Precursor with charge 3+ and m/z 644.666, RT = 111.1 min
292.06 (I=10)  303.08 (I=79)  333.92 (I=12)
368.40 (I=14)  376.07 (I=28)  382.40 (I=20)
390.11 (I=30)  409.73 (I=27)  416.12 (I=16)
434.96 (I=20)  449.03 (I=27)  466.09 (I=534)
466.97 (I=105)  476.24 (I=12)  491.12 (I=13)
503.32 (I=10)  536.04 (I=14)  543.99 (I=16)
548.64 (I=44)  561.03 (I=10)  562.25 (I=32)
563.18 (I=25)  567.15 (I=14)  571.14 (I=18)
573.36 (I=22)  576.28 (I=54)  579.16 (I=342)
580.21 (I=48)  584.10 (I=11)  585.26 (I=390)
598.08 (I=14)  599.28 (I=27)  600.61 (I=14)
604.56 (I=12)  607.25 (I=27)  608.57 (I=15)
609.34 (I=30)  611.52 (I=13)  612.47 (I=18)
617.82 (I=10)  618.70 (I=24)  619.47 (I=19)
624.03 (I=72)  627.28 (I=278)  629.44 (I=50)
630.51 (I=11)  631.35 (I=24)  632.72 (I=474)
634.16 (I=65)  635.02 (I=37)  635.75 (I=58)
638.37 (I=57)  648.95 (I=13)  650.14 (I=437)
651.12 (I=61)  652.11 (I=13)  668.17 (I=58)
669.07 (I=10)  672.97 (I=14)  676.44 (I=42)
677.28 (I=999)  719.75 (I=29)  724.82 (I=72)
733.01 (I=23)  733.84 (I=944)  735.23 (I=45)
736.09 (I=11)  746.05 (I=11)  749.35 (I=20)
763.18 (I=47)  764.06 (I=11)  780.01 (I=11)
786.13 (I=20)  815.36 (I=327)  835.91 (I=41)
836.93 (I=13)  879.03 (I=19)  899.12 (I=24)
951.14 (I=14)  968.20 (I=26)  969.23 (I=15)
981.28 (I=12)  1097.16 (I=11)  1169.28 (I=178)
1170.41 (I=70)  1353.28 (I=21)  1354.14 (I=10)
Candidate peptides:
#1 [+229.1629]-WFATTDW[+31.9898]IAIYQR - good
PTMs: a TMT 6/10/11-plex tag on the N-terminus and dioxidation on W7 | Chemical formula: C89[13C]4H131N20[15N]O24 | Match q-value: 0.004 | Precursor neutral mass: 1930.976 Da
Annotated peaks: y2 = 303.08; y3 = 466.09; y4 = 579.16; y5 = 650.14; y6 = 763.18; y8 2+ = 548.64; y9 2+ = 599.28; b2 = 563.18; b3 = 634.16; b4 = 735.23; b7 = 1169.28; b7 2+ = 585.26; b9 2+ = 677.28; b10 2+ = 733.84; b11 2+ = 815.36; y3-NH3 = 449.03; b8-H2O 2+ = 632.72; b9-H2O 2+ = 668.17; b10-H2O 2+ = 724.82; y3 M+1 = 466.97; y4 M+1 = 580.21; y5 M+1 = 651.12; b4 M+1 = 736.09; y6 M+1 = 764.06; b7 M+1 = 1170.41

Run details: Origin (species): Mus musculus. Enzyme: trypsin. Dissociation method: CID. The fragment scans are low resolution (about ±0.5 m/z).